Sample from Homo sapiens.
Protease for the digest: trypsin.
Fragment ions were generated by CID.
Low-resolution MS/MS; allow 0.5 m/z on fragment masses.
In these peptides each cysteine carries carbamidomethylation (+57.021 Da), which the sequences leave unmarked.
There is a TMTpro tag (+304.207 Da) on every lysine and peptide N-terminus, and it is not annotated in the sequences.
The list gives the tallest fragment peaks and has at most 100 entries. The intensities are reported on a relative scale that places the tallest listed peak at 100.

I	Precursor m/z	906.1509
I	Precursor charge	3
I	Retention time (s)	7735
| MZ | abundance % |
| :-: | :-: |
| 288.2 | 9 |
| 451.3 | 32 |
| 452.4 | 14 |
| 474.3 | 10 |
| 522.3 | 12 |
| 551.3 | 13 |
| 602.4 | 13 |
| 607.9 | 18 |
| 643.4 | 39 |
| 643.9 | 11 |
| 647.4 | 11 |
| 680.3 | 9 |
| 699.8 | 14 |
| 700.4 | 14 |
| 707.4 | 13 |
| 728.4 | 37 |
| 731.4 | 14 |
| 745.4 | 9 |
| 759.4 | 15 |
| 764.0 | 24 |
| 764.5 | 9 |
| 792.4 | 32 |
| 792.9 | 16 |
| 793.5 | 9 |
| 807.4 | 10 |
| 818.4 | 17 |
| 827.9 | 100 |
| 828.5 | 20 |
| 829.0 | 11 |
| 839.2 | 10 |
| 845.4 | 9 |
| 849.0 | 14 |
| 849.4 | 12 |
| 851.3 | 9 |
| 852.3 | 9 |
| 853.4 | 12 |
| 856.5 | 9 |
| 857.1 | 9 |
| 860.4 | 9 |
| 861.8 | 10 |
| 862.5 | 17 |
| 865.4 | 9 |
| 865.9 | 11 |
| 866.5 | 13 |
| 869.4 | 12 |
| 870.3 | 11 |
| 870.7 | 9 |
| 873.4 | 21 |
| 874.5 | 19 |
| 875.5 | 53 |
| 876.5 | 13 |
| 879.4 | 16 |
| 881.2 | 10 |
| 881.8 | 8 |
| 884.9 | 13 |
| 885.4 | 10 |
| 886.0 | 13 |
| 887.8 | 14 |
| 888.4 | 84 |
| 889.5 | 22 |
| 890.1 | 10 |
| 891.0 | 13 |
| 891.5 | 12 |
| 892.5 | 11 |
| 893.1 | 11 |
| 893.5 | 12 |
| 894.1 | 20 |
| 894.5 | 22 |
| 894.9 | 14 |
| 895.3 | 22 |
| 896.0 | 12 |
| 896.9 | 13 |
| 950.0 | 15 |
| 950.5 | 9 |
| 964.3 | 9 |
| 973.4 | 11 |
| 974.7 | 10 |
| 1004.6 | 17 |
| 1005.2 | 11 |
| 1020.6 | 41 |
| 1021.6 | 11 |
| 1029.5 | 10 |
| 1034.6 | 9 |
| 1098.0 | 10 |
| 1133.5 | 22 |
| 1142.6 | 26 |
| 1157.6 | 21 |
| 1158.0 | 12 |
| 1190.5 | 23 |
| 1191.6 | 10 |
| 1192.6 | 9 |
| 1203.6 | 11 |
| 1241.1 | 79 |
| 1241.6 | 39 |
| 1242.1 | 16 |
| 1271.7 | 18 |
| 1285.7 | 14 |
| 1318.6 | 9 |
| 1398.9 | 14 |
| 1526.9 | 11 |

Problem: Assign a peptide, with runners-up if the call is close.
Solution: AQLQQVELALGAGLDSSEQADLR
Confidence: 0.99

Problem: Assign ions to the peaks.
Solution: [(288.2, "y_2"), (474.3, "y_4"), (602.4, "y_5"), (643.4, "b_9^2"), (728.4, "b_11^2"), (731.4, "y_6"), (745.4, "b_4"), (764.0, "b_12^2"), (792.4, "b_13^2"), (818.4, "y_7"), (849.0, "b_14^2"), (856.5, "b_5-NH3"), (873.4, "b_5 or y_17^2"), (888.4, "y_8-NH3"), (889.5, "y_8-NH3 iso1"), (950.0, "b_16^2"), (1020.6, "y_9"), (1021.6, "y_9 iso1"), (1133.5, "y_10"), (1157.6, "b_20^2"), (1190.5, "y_11"), (1191.6, "y_11 iso1"), (1271.7, "b_22^2"), (1285.7, "b_9"), (1318.6, "y_13"), (1398.9, "b_10"), (1526.9, "b_12")]

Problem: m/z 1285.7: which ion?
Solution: The peak at m/z 1285.7 is b_9: the first 9 residues (AQLQQVELA), charge 1+.

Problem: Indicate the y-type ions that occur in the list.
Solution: y2, y4, y5, y6, y7, y9, y10, y11 and y13.